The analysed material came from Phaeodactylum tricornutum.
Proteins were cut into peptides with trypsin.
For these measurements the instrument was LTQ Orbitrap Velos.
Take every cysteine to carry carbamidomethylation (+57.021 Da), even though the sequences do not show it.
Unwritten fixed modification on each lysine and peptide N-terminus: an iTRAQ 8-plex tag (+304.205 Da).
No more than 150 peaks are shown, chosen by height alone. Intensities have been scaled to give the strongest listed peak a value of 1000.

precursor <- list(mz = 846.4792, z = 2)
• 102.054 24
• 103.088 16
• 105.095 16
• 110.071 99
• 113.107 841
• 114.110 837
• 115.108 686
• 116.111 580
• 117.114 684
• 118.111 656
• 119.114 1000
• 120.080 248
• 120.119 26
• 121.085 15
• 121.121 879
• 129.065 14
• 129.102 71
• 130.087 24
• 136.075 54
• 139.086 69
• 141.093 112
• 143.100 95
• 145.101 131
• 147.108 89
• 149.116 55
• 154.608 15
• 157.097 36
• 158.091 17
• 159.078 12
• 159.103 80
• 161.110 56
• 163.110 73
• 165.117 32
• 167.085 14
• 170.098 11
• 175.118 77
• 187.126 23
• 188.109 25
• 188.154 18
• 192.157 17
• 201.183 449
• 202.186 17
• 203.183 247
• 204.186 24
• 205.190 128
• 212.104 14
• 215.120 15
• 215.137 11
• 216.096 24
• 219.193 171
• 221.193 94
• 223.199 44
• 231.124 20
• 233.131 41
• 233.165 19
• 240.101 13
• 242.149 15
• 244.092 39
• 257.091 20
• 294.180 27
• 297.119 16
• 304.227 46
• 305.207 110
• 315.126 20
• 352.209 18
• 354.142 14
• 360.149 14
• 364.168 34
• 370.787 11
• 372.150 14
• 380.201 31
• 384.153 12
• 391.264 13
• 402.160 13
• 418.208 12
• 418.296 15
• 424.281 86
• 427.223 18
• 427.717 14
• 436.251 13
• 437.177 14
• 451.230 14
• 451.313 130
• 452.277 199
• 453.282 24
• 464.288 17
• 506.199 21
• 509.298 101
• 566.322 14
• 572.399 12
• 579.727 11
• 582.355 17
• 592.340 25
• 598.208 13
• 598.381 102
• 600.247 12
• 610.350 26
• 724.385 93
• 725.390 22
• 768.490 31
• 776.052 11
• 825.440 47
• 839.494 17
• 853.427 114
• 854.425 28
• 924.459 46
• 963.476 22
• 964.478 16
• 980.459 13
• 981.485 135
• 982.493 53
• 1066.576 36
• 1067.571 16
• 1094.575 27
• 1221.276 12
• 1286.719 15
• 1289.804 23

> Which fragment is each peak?
y1 at 451.31, y2 at 598.38, y4 at 768.49, b1 at 452.28, b2 at 509.30, b3 at 610.35, b4 at 724.39, b5 at 853.43, b6 at 924.46, b7 at 981.49, b8 at 1094.58, b7-H2O at 963.48, a1 at 424.28, a3 at 582.36, a8 at 1066.58, int(AGL) at 242.15, int(NEA-H2O) at 297.12, int(NEA) at 315.13, int(NEAG) at 372.15, int(GTNE) at 402.16, E immonium at 102.05, tag reporter at 113.11, tag reporter at 114.11, tag reporter at 115.11, tag reporter at 116.11, tag reporter at 117.11, tag reporter at 118.11, tag reporter at 119.11, tag reporter at 120.12, tag reporter at 121.12, b1 isotope at 453.28, b4 isotope at 725.39, b5 isotope at 854.43, b7-H2O isotope at 964.48, b7 isotope at 982.49, a8 isotope at 1067.57

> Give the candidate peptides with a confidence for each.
{"FGTNEAGLFK": "99%"}